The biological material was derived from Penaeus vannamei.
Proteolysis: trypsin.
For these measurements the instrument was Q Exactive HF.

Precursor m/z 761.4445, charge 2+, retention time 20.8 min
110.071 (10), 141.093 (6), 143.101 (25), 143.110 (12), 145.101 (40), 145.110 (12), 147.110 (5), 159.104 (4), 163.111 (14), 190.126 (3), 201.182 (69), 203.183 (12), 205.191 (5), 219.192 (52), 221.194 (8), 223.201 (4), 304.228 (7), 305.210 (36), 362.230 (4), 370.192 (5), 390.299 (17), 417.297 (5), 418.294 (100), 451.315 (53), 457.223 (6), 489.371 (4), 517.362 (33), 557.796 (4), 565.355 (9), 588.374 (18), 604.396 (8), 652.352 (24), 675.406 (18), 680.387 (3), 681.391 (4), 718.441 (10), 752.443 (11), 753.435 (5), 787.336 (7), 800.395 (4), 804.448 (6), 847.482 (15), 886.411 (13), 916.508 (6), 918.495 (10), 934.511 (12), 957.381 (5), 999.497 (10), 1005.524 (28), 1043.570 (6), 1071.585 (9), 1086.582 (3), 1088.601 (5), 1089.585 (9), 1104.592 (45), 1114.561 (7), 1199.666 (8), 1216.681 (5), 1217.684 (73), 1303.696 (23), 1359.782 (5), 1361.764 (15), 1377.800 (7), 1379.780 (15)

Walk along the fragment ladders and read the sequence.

The neutral mass is 1520.874 Da for the 2+ precursor at m/z 761.4445.

From the C-terminus, the y series, with water plus one proton (19.018) as its origin:
y1 451.315: +432.297 = K(+304.21)
y2 588.374: +137.059 = H
y3 675.406: +87.032 = S
y4 804.448: +129.042 = E
y5 918.495: +114.047 = N
y6 1005.524: +87.029 = S
y7 1104.592: +99.068 = V
Step from the last y ion to MH+: 417.29 = L/I with the terminal +304.21

Reading from the N-terminal end, the b series starts at a proton (1.007):
b1 418.294: +417.287 = L/I with the terminal +304.21
b2 517.362: +99.068 = V
b3 604.396: +87.034 = S
b4 718.441: +114.045 = N
b5 847.482: +129.041 = E
b6 934.511: +87.029 = S
Mass difference, last b ion to MH+ minus H2O: 569.36 = possibly H + K(+304.21)

Spectrum assigned to (+304.21)-IVSNESHK(+304.21) (calc. 1520.877 Da). The mass differences alone cannot distinguish L from I.

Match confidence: very strong
Peak annotations: 110.071 is immonium H; 305.210 is intact tag; 390.299 is a_1; 418.294 is b_1; 451.315 is y_1; 489.371 is a_2; 517.362 is b_2; 588.374 is y_2; 604.396 is b_3; 675.406 is y_3; 718.441 is b_4; 752.443 is precursor-H2O²⁺; 804.448 is y_4; 847.482 is b_5; 916.508 is b_6-H2O; 918.495 is y_5; 934.511 is b_6; 1005.524 is y_6; 1086.582 is y_7-H2O; 1104.592 is y_7